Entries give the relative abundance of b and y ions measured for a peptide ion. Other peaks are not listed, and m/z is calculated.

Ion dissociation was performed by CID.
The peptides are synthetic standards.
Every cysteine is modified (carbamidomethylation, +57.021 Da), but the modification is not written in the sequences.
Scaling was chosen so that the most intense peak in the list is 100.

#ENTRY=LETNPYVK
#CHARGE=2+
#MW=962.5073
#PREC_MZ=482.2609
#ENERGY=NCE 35
M/Z	height	ion
147.113	3	y1
243.134	39	b2
246.181	1	y2
344.182	4	b3
425.719	3	y7++
458.225	4	b4
506.297	10	y4
620.340	9	y5
718.341	1	b6
721.388	100	y6
817.409	6	b7
850.430	6	y7
$$$$

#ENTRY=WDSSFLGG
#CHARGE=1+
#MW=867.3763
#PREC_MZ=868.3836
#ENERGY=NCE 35
M/Z	height	ion
302.114	3	b2
389.146	8	b3
393.213	3	y4
476.178	2	b4
480.245	5	y5
567.277	10	y6
623.246	38	b5
682.304	7	y7
736.330	100	b6
793.352	39	b7
$$$$

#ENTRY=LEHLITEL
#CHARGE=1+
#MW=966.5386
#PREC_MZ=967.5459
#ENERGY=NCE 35
M/Z	height	ion
362.192	5	y3
380.193	16	b3
475.276	3	y4
493.277	33	b4
588.360	3	y5
606.361	71	b5
707.409	34	b6
725.419	22	y6
836.451	100	b7
854.462	8	y7
$$$$

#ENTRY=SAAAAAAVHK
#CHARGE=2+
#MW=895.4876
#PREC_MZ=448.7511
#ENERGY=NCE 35
M/Z	height	ion
147.113	9	y1
159.076	19	b2
230.114	35	b3
284.172	12	y2
298.679	5	y6++
301.151	18	b4
334.198	11	y7++
369.716	100	y8++
372.188	14	b5
375.698	1	b9++
383.240	9	y3
405.235	12	y9++
454.277	13	y4
514.262	5	b7
525.314	53	y5
596.352	75	y6
613.330	5	b8
667.389	47	y7
738.426	40	y8
750.389	21	b9
$$$$

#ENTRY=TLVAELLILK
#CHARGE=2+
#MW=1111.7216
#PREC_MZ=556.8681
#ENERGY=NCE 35
M/Z	height	ion
215.139	31	b2
260.197	11	y2
314.207	14	b3
373.281	23	y3
385.245	5	b4
449.802	14	y8++
486.365	11	y4
506.344	1	y9++
514.287	5	b5
599.449	8	y5
627.371	6	b6
728.492	17	y6
740.455	17	b7
799.529	52	y7
853.539	12	b8
898.597	100	y8
966.623	5	b9
$$$$

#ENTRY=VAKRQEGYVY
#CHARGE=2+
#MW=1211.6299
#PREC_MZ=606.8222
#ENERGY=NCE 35
M/Z	height	ion
182.081	2	y1
281.150	5	y2
356.709	3	b6++
444.213	1	y3
455.309	4	b4
457.722	4	y7++
466.751	31	b8++
501.234	1	y4
516.285	100	b9++
521.769	8	y8++
557.288	13	y9++
583.367	14	b5
712.410	11	b6
769.432	5	b7
914.437	5	y7
932.495	19	b8
1031.563	1	b9
1042.532	3	y8
$$$$

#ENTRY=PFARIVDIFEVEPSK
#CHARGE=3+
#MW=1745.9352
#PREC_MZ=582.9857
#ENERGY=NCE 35
M/Z	height	ion
234.145	4	y2
236.637	1	b4++
245.128	6	b2
280.158	1	y5++
293.179	3	b5++
316.166	2	b3
331.198	44	y3
342.713	18	b6++
400.227	75	b7++
418.213	39	y7++
456.769	63	b8++
460.240	25	y4
472.267	8	b4
474.755	7	y8++
530.303	22	b9++
532.269	2	y9++
559.309	87	y5
594.824	50	b10++
644.358	20	b11++
684.419	13	b6
688.351	100	y6
708.880	17	b12++
716.396	4	y12++
751.914	81	y13++
799.446	48	b7
800.922	24	b14++
825.448	52	y14++
835.420	80	y7
912.530	78	b8
948.504	14	y8
1059.599	11	b9
1063.531	10	y9
1188.641	6	b10
$$$$